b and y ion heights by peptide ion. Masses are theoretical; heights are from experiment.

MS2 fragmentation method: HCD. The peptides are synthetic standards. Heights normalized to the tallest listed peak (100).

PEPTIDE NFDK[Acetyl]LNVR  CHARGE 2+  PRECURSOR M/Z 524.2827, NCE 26
<peaks>
175.1190 / 9% "y1"
262.1186 / 20% "b2"
274.1874 / 7% "y2"
336.2136 / 3% "y5++"
377.1456 / 5% "b3"
388.2303 / 23% "y3"
393.7271 / 3% "y6++"
467.2613 / 24% "y7++"
501.3144 / 26% "y4"
547.2511 / 6% "b4"
660.3351 / 2% "b5"
671.4199 / 27% "y5"
786.4468 / 100% "y6"
933.5153 / 4% "y7"
</peaks>

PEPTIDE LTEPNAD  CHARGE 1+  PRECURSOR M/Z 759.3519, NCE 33
<peaks>
205.0819 / 2% "y2"
215.1390 / 4% "b2"
319.1248 / 14% "y3"
344.1816 / 2% "b3"
416.1776 / 100% "y4"
545.2202 / 4% "y5"
626.3144 / 4% "b6"
</peaks>

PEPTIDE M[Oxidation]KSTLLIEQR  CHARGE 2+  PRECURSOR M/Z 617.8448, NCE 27
<peaks>
175.1190 / 8% "y1"
276.1376 / 54% "b2"
303.1775 / 27% "y2"
363.1697 / 17% "b3"
432.2201 / 24% "y3"
464.2173 / 5% "b4"
544.3271 / 8% "y9++"
545.3042 / 30% "y4"
658.3882 / 40% "y5"
690.3855 / 10% "b6"
771.4723 / 20% "y6"
803.4695 / 8% "b7"
872.5200 / 40% "y7"
932.5121 / 6% "b8"
959.5520 / 100% "y8"
1060.5707 / 2% "b9"
1087.6470 / 5% "y9"
</peaks>

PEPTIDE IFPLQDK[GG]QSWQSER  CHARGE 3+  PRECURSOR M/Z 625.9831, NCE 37
<peaks>
175.1190 / 32% "y1"
261.1598 / 25% "b2"
304.1616 / 11% "y2"
391.1936 / 55% "y3"
519.2521 / 61% "y4"
703.3264 / 5% "y10++"
705.3315 / 50% "y5"
792.3635 / 100% "y6"
808.3948 / 14% "y12++"
920.4221 / 50% "y7"
1162.5599 / 28% "y8"
1277.5869 / 37% "y9"
1405.6455 / 23% "y10"
1518.7295 / 6% "y11"
</peaks>

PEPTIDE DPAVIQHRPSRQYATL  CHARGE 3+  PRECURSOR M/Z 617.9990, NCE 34
<peaks>
132.1019 / 6% "y1"
213.0870 / 27% "b2"
233.1496 / 5% "y2"
284.1241 / 42% "b3"
383.1925 / 10% "b4"
496.2766 / 1% "b5"
546.3015 / 5% "y9++"
614.8309 / 13% "y10++"
678.8602 / 37% "y11++"
735.4022 / 100% "y12++"
784.9364 / 86% "y13++"
810.4237 / 1% "b14++"
820.4550 / 94% "y14++"
838.4418 / 1% "y7"
860.9475 / 2% "b15++"
868.9814 / 4% "y15++"
935.4945 / 8% "y8"
</peaks>

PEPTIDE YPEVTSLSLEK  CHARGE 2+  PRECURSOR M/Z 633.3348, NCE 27
<peaks>
147.1128 / 5% "y1"
261.1234 / 13% "b2"
276.1554 / 4% "y2"
389.2395 / 3% "y3"
390.1660 / 12% "b3"
476.2715 / 7% "y4"
489.2344 / 7% "b4"
551.8032 / 100% "y10++"
589.3555 / 3% "y5"
590.2820 / 1% "b5"
676.3876 / 8% "y6"
777.4352 / 30% "y7"
876.5037 / 21% "y8"
1005.5463 / 29% "y9"
1102.5990 / 9% "y10"
1119.5569 / 1% "b10"
</peaks>